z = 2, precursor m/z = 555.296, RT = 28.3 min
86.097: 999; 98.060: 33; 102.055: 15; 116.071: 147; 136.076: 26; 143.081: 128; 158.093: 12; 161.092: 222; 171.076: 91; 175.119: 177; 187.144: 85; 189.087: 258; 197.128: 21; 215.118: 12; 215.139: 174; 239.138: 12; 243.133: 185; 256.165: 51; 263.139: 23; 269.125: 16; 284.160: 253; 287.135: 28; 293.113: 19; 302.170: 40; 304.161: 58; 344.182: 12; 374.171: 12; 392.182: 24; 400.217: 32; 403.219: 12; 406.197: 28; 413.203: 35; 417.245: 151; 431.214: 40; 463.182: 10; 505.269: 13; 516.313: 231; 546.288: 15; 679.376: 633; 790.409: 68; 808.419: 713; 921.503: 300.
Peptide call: STLTIYNANI
Confidence in the match: 98%
Elemental formula: C49H80N12O17
Calculated monoisotopic mass: 1108.5764 Da
Share of listed intensity explained: 61%
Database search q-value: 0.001
Taxon: Homo sapiens
Observed mass: 1108.577 Da
Matched peaks: 86.097 [imm L/I], 136.076 [imm Y], 161.092 [a2], 171.076 [b2-18], 187.144 [internal TL-28], 189.087 [b2], 197.128 [internal TL-18], 215.139 [internal TL], 284.160 [b3-18], 302.170 [b3], 403.219 [b4], 546.288 [parent-18^2], 790.409 [y7-18], 808.419 [y7], 921.503 [y8]

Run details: The sample material stems from Homo sapiens. Conditions of this sample: material: kidney tumour tissue; clinical group: renal cell carcinoma; extract: HLA class I immunopeptides (W6/32 immunoprecipitation); fraction: 2. The peptides were measured without protease digestion. Mass spectrometer: Q Exactive HF.